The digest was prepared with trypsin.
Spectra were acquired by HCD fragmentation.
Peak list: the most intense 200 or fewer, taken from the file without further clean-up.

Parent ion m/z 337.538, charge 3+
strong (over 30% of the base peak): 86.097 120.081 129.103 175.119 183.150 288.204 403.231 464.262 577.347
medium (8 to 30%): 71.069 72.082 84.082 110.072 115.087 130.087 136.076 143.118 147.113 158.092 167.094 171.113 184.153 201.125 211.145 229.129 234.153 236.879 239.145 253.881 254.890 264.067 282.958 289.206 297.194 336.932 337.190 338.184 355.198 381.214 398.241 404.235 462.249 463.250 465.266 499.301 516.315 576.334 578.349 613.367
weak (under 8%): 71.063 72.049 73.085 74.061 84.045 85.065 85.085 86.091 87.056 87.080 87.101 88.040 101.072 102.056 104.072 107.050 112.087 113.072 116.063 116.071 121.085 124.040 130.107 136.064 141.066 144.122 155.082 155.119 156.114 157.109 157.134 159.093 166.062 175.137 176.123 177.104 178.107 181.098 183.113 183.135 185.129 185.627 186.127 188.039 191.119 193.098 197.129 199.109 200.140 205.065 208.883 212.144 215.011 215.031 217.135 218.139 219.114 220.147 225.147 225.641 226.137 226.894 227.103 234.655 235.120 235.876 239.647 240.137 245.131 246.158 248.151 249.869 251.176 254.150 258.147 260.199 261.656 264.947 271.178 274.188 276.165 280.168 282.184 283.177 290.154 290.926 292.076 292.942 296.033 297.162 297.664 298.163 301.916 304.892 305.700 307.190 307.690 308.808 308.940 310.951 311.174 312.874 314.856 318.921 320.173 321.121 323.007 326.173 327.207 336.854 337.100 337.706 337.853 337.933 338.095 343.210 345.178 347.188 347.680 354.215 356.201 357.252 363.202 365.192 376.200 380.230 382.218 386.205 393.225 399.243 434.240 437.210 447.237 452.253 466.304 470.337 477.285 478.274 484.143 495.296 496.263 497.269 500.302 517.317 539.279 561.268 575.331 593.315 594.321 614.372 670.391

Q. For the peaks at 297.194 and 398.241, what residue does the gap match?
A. It works out to 101.047, which fits threonine (T) (residue mass 101.048).

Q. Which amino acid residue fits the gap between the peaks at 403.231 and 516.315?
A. The match is leucine or isoleucine (L/I): gap 113.084, residue mass 113.084.

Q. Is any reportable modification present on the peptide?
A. None to report.

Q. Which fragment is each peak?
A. immonium T (74.061) | immonium K-NH3 (84.082) | immonium K-NH3 M+1 (85.085) | immonium L/I (86.097) | immonium L/I M+1 (87.101) | immonium D (88.040) | immonium R-NH3 (112.087) | y1-H2O (157.109) | y1-NH3 (158.092) | y1 (175.119) | y1 M+1 (176.123) | b2-NH3 (183.113) | b2 (200.140) | b5-H2O++ (239.145) | b5-H2O++ M+1 (239.647) | b5++ (248.151) | y2-NH3 (271.178) | b3-NH3 (280.168) | y2 (288.204) | y2 M+1 (289.206) | b3 (297.194) | y5++ (307.190) | y5++ M+1 (307.690) | int(PLD) (326.173) | b4-H2O (380.230) | b4-NH3 (381.214) | b4-NH3 M+1 (382.218) | y3-NH3 (386.205) | b4 (398.241) | b4 M+1 (399.243) | y3 (403.231) | y3 M+1 (404.235) | b5-H2O (477.285) | b5-NH3 (478.274) | b5 (495.296) | y4 (516.315) | y4 M+1 (517.317) | y5 (613.367) | y5 M+1 (614.372)

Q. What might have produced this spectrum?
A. AKPTPLDLR 0.98

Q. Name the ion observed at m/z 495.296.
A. The signal at m/z 495.296 is annotated b5: the first 5 residues (AKPTP), charge 1+.

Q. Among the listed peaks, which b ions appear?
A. b2, b3, b4 and b5.